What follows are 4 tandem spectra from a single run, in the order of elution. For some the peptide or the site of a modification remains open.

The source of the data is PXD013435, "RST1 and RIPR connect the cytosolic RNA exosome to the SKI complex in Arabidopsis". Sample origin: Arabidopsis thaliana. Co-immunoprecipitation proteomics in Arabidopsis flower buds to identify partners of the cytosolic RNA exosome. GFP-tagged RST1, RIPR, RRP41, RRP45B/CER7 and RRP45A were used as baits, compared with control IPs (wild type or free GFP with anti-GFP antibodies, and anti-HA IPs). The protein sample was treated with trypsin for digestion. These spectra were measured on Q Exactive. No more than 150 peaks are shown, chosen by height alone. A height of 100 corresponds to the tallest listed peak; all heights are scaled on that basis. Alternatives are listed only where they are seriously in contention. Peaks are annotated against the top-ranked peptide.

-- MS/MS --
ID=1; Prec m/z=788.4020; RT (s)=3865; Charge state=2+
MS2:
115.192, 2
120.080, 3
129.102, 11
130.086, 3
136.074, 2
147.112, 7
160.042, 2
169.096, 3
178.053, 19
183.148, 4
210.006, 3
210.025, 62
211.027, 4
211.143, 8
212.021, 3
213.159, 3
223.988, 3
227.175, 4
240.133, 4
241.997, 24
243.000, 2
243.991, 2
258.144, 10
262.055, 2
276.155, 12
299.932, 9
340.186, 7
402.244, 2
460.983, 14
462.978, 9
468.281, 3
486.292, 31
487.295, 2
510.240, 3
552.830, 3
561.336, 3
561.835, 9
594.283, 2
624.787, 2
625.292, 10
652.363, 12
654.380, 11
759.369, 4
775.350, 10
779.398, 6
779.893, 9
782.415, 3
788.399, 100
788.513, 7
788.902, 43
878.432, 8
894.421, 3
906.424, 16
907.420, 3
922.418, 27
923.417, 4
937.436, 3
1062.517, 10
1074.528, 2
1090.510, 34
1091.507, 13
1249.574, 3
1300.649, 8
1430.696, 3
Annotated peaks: none made
What it could be: unassigned

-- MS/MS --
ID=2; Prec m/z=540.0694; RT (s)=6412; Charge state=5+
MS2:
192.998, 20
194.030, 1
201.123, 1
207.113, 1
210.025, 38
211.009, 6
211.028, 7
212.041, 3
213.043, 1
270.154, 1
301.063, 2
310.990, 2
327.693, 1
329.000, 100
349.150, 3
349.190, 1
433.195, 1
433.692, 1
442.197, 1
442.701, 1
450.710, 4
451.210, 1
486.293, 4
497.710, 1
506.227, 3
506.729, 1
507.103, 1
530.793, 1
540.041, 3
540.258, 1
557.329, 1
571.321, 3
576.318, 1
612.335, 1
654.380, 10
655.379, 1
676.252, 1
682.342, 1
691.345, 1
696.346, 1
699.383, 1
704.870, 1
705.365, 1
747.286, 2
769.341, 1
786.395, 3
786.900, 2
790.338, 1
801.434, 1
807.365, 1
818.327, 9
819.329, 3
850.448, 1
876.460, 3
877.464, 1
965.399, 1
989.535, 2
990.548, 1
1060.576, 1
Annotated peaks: 506.227 -> b9(2+); 876.460 -> y8; 786.395 -> y14(2+); 989.535 -> y9; 786.900 -> y14(2+)+i; 506.729 -> b9(2+)+i; 442.197 -> b8(2+); 704.870 -> y13(2+); 1060.576 -> y10; 691.345 -> y6; 696.346 -> y13-17(2+); 497.710 -> b9-17(2+); 433.195 -> b8-18(2+); 877.464 -> y8+i; 433.692 -> b8-18(2+)+i; 801.434 -> y7-18; 349.190 -> y3; 530.793 -> y10(2+); 576.318 -> y5; 769.341 -> b7; 442.701 -> b8(2+)+i
What it could be: {"KDHSDVSNQLYANYAIGKDVQAMK with an M+1 precursor": "90%"}
Molecular formula: C116H183N33O39S

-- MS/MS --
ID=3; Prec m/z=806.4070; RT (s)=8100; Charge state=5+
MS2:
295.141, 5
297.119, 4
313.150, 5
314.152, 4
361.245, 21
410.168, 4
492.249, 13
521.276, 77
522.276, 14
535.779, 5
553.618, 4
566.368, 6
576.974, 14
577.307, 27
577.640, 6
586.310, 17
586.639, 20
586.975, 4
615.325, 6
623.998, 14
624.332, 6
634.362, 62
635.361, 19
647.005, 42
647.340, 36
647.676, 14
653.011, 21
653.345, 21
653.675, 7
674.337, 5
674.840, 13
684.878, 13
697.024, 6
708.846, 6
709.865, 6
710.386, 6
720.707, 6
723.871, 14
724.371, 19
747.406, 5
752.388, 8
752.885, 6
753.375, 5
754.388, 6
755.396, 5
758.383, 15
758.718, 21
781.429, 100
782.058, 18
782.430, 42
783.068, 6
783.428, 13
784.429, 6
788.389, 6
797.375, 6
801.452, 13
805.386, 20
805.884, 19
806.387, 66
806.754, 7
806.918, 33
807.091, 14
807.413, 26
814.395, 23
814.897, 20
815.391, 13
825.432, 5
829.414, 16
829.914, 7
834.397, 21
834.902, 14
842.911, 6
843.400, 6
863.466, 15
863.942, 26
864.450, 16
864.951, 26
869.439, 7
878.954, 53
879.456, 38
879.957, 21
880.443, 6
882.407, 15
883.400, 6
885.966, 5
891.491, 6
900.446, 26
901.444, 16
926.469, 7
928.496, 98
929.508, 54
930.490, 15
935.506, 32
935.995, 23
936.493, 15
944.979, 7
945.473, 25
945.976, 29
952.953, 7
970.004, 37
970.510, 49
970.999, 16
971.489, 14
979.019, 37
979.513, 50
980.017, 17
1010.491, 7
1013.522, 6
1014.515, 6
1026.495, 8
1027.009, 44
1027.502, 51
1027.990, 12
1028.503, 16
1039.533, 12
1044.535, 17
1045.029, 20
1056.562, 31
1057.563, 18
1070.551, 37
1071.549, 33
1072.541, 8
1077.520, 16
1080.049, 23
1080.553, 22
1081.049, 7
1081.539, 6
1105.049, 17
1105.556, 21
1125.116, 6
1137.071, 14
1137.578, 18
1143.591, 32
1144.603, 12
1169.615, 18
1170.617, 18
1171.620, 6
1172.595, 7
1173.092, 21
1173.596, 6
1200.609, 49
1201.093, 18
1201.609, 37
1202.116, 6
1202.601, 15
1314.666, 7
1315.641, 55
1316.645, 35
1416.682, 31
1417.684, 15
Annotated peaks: 781.429 -> y6; 928.496 -> y7; 521.276 -> y4; 634.362 -> y5; 1315.641 -> y11; 878.954 -> b16(2+); 979.513 -> b18(2+)+i; 1200.609 -> y10; 970.510 -> b18-17(2+); 782.430 -> y6+i; 879.456 -> b16(2+)+i; 979.019 -> b18(2+); 970.004 -> b18-18(2+); 1201.609 -> y10+i; 1316.645 -> y11+i; 1143.591 -> y9; 935.506 -> b17(2+); 1056.562 -> y8; 1416.682 -> y12; 814.395 -> y14(2+); 1080.049 -> b20(2+); 1080.553 -> b20(2+)+i; 879.957 -> b16(2+)+2i; 361.245 -> y3; 834.397 -> y15-17(2+); 653.011 -> b18(3+); 653.345 -> b18(3+)+i; 758.718 -> b21(3+)+i; 586.639 -> b16(3+)+i; 1045.029 -> b19(2+)+i; 814.897 -> y14(2+)+i; 724.371 -> b12(2+)+i; 635.361 -> y5+i; 1201.093 -> b23(2+); 782.058 -> b22(3+); 1137.578 -> b21(2+)+i; 1057.563 -> y8+i; 1044.535 -> b19(2+); 586.310 -> b16(3+); 980.017 -> b18(2+)+2i; 829.414 -> b15(2+); 882.407 -> b7; 758.383 -> b21(3+); 1417.684 -> y12+i; 1137.071 -> b21(2+); 623.998 -> b17(3+); 522.276 -> y4+i; 834.902 -> y15-17(2+)+i; 723.871 -> b12(2+); 492.249 -> b4; 783.428 -> y6+2i; 1039.533 -> y8-17; 1144.603 -> y9+i; 1027.990 -> y19-17(2+); 752.388 -> b13(2+); 1081.049 -> b20(2+)+2i; 1010.491 -> b8; 1172.595 -> b22(2+); 653.675 -> b18(3+)+2i; 829.914 -> b15(2+)+i; 708.846 -> y12(2+); 784.429 -> y6+3i; 624.332 -> b17(3+)+i; 842.911 -> y15(2+); 752.885 -> b13(2+)+i; 313.150 -> int(PNT); 674.337 -> b11(2+); 295.141 -> int(PNT-18); 586.975 -> b16(3+)+2i
What it could be: {"TFKDENFKLSHVGPGVLSMANAGPNTN[Deamidated]GSQFFIC[Carbamidomethyl]TIK": "90%"}
Molecular formula: C179H275N47O55S2

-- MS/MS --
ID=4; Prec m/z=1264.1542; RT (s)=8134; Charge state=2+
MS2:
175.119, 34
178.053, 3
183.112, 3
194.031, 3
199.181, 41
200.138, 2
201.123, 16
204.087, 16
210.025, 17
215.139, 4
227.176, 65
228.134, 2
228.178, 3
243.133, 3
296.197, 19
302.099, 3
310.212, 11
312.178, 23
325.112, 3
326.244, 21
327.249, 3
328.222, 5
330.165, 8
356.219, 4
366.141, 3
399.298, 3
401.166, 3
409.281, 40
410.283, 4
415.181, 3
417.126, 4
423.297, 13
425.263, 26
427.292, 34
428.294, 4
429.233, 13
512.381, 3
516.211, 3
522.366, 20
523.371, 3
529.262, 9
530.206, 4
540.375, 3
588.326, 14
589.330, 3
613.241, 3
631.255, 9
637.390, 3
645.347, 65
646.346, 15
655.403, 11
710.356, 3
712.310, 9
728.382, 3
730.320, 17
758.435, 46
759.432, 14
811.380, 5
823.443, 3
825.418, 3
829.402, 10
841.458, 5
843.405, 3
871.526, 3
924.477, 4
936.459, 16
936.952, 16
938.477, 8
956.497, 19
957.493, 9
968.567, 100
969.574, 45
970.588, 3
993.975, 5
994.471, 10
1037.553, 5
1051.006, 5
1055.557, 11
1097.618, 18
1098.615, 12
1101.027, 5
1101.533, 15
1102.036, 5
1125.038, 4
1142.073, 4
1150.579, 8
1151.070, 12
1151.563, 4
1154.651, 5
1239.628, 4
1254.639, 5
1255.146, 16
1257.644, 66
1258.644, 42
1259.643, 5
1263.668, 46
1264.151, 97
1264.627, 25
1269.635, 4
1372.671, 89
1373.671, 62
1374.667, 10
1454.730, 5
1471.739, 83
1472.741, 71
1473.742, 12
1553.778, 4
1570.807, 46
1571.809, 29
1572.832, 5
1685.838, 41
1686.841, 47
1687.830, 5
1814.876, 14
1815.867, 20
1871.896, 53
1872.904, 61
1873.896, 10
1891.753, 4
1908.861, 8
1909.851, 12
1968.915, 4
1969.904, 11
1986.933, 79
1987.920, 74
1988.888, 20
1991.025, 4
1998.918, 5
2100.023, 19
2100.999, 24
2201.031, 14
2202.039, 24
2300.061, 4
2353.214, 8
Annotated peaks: 968.567 -> y8; 1372.671 -> y11; 1471.739 -> y12; 1986.933 -> y17; 1987.920 -> y17+i; 1472.741 -> y12+i; 1257.644 -> y10; 645.347 -> y5; 227.176 -> b2; 1373.671 -> y11+i; 1872.904 -> y16+i; 1871.896 -> y16; 1686.841 -> y14+i; 758.435 -> y6; 1570.807 -> y13; 969.574 -> y8+i; 1258.644 -> y10+i; 199.181 -> a2; 1685.838 -> y14; 409.281 -> b4-18; 175.119 -> y1; 427.292 -> b4; 1571.809 -> y13+i; 425.263 -> y3; 2202.039 -> y19+i; 312.178 -> y2; 326.244 -> b3; 522.366 -> b5-18; 1815.867 -> y15+i; 956.497 -> b9; 2100.023 -> y18; 1097.618 -> y9; 1255.146 -> p-17(2+); 201.123 -> int(VT); 936.459 -> y16(2+); 646.346 -> y5+i; 1101.533 -> y19(2+)+i; 2201.031 -> y19; 759.432 -> y6+i; 1814.876 -> y15; 588.326 -> y4; 429.233 -> int(VTLD); 1098.615 -> y9+i; 1473.742 -> y12+2i; 1055.557 -> b10; 655.403 -> b6; 1969.904 -> y17-17; 994.471 -> y17(2+)+i; 1873.896 -> y16+2i; 1374.667 -> y11+2i; 957.493 -> b9+i; 330.165 -> int(TLD); 1150.579 -> y20(2+); 938.477 -> b9-18; 1037.553 -> b10-18; 1101.027 -> y19(2+); 1102.036 -> y19(2+)+2i; 993.975 -> y17(2+); 1259.643 -> y10+2i; 841.458 -> b8; 1254.639 -> p-18(2+); 1454.730 -> y12-17; 215.139 -> int(TL); 428.294 -> b4+i; 1553.778 -> y13-17; 1968.915 -> y17-18; 410.283 -> b4-18+i; 1239.628 -> y10-18; 417.126 -> int(DGED); 399.298 -> a4; 540.375 -> b5; 871.526 -> y7; 589.330 -> y4+i; 512.381 -> a5; 401.166 -> int(GEDV); 327.249 -> b3+i; 523.371 -> b5-18+i; 637.390 -> b6-18; 415.181 -> int(LDGE); 302.099 -> int(DGE); 228.178 -> b2+i; 183.112 -> int(VT-18)
What it could be: {"LIVTLDGEDVVDC[Carbamidomethyl]EPILGYLHR with an M+1 precursor": "99%"}
Molecular formula: C112H180N28O36S